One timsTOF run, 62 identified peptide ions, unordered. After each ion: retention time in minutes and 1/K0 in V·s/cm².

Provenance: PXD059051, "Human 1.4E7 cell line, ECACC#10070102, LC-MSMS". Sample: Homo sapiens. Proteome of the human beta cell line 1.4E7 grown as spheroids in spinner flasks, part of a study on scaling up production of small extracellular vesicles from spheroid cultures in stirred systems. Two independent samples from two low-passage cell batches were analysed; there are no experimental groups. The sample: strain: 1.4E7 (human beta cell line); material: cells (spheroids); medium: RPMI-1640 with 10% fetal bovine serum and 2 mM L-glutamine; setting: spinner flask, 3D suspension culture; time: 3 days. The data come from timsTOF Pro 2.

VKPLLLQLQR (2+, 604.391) RT 26.2 min; 1/K0 = 0.929
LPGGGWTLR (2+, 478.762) RT 25.7 min; 1/K0 = 0.790
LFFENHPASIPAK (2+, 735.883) RT 23.0 min; 1/K0 = 1.004
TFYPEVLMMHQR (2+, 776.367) RT 31.6 min; 1/K0 = 1.084
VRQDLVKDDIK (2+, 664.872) RT 9.8 min; 1/K0 = 0.962
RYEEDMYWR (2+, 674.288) RT 18.3 min; 1/K0 = 0.957
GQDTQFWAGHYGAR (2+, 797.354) RT 19.8 min; 1/K0 = 1.055
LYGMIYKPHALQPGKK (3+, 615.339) RT 16.0 min; 1/K0 = 0.919
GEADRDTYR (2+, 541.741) RT 4.9 min; 1/K0 = 0.826
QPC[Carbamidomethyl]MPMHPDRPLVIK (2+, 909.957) RT 19.5 min; 1/K0 = 1.123
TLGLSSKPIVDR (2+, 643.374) RT 17.3 min; 1/K0 = 0.984
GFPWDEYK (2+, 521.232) RT 30.7 min; 1/K0 = 0.824
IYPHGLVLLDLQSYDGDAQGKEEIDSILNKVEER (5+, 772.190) RT 41.1 min; 1/K0 = 0.987
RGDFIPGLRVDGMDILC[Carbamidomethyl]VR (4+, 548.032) RT 36.5 min; 1/K0 = 0.818
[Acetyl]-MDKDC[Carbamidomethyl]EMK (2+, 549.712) RT 9.3 min; 1/K0 = 0.867
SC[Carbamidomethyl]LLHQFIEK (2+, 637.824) RT 23.0 min; 1/K0 = 0.955
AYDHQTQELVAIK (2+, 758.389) RT 17.2 min; 1/K0 = 1.066
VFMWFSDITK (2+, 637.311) RT 39.8 min; 1/K0 = 0.923
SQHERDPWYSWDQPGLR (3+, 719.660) RT 26.2 min; 1/K0 = 0.872
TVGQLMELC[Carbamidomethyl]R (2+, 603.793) RT 26.3 min; 1/K0 = 0.902
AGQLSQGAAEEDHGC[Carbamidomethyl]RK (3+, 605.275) RT 5.5 min; 1/K0 = 0.824
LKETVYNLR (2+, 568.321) RT 14.0 min; 1/K0 = 0.902
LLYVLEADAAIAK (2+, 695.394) RT 35.2 min; 1/K0 = 1.049
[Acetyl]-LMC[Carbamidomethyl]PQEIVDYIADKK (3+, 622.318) RT 40.8 min; 1/K0 = 0.864
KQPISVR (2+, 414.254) RT 6.1 min; 1/K0 = 0.776
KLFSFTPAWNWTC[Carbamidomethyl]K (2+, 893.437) RT 36.2 min; 1/K0 = 1.093
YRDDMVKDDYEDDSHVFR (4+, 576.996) RT 17.6 min; 1/K0 = 0.863
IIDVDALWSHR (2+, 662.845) RT 33.2 min; 1/K0 = 0.968
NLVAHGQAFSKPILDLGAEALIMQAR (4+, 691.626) RT 38.2 min; 1/K0 = 0.980
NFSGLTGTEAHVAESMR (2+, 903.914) RT 24.0 min; 1/K0 = 1.165
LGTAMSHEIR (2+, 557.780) RT 10.0 min; 1/K0 = 0.904
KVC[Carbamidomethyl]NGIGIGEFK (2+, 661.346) RT 19.2 min; 1/K0 = 0.950
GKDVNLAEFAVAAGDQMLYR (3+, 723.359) RT 39.9 min; 1/K0 = 0.986
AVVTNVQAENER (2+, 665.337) RT 9.9 min; 1/K0 = 0.930
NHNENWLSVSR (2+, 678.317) RT 17.3 min; 1/K0 = 0.945
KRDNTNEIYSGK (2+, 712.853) RT 5.7 min; 1/K0 = 0.935
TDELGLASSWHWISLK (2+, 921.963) RT 38.6 min; 1/K0 = 1.196
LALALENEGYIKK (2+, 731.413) RT 24.2 min; 1/K0 = 1.040
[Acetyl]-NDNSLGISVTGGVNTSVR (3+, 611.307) RT 39.4 min; 1/K0 = 0.864
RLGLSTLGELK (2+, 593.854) RT 24.7 min; 1/K0 = 0.964
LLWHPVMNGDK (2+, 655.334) RT 22.9 min; 1/K0 = 0.954
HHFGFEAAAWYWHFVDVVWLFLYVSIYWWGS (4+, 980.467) RT 42.5 min; 1/K0 = 0.998
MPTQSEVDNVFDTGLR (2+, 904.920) RT 32.6 min; 1/K0 = 1.162
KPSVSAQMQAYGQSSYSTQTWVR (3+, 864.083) RT 24.6 min; 1/K0 = 0.971
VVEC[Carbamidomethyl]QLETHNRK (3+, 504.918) RT 6.1 min; 1/K0 = 0.760
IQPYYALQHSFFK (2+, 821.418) RT 32.8 min; 1/K0 = 1.102
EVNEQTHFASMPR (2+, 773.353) RT 14.4 min; 1/K0 = 1.028
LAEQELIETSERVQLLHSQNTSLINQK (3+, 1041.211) RT 32.2 min; 1/K0 = 1.141
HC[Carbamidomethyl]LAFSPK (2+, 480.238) RT 11.3 min; 1/K0 = 0.827
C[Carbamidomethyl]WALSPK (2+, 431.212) RT 18.9 min; 1/K0 = 0.790
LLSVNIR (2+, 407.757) RT 21.9 min; 1/K0 = 0.774
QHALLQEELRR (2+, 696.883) RT 12.8 min; 1/K0 = 0.987
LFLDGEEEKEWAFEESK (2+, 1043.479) RT 32.3 min; 1/K0 = 1.195
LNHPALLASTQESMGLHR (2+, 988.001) RT 20.8 min; 1/K0 = 1.230
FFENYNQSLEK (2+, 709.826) RT 22.2 min; 1/K0 = 0.989
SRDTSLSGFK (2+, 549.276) RT 10.3 min; 1/K0 = 0.869
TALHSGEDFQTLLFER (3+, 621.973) RT 33.4 min; 1/K0 = 0.809
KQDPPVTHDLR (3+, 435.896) RT 7.0 min; 1/K0 = 0.757
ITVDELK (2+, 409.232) RT 16.6 min; 1/K0 = 0.764
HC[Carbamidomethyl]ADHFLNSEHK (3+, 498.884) RT 6.3 min; 1/K0 = 0.786
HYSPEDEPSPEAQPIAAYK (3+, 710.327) RT 17.7 min; 1/K0 = 0.939
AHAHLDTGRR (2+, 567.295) RT 3.8 min; 1/K0 = 0.851